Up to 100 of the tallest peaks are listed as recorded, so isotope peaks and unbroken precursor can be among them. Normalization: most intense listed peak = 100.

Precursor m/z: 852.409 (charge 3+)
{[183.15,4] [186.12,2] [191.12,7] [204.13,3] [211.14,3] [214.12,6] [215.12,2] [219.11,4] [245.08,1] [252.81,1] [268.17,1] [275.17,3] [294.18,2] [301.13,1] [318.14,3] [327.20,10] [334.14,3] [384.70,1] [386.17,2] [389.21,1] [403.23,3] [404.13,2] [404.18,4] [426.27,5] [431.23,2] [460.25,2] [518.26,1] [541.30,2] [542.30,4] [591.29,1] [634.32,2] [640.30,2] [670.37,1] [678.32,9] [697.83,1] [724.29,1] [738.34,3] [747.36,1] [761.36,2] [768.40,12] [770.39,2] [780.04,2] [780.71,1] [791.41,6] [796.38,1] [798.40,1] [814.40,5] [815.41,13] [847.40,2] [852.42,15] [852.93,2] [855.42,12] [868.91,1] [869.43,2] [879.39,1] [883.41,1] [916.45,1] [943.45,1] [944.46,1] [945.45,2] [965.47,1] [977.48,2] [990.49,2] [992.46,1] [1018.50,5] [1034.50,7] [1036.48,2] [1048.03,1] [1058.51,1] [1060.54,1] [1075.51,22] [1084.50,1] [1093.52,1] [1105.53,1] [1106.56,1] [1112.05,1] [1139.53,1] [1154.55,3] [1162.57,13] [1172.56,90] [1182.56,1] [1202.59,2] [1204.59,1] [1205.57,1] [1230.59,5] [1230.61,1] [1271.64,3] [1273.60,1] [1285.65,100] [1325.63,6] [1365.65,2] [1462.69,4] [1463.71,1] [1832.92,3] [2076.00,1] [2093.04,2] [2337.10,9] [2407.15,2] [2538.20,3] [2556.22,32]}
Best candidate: FADENFKLQHYGAGWLSMANAGK
Match probability: 0.99
Modified residues: none
Formula: C116H167N31O33S
Theoretical neutral mass: 2554.2063 Da
Intensity explained: 23%
Bond coverage: 18 of 22
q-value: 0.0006
Protein: Peptidyl-prolyl cis-trans isomerase (NEMVEDRAFT_v1g191841, A7SNV5)
Position in protein: 106-128
Species: Nematostella vectensis
Residues whose order the peaks leave open: F1-A2, N5-F6, K7-L8, G22-K23
Peak identities:
mz,ion
186.12,y2-H2O
191.12,a2
204.13,y2
219.11,b2
275.17,y3
334.14,b3
389.21,y4
460.25,y5
591.29,y6
678.32,y7
724.29,b6
761.36,b13++
791.41,y8
965.47,b8
977.48,y9
1034.50,y10
1075.51,b9-H2O
1093.52,b9
1105.53,y11
1162.57,y12
1202.59,a10
1230.59,b10
1325.63,y13
1462.69,y14
2076.00,y19-NH3
2093.04,y19
2337.10,y21

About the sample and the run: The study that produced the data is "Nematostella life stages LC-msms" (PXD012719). Biological source: Nematostella vectensis. Proteins were subjected to digestion with trypsin. Mass spectrometer used: Q Exactive. Fragment peaks have been charge-reduced to 1+ wherever their charge could be determined.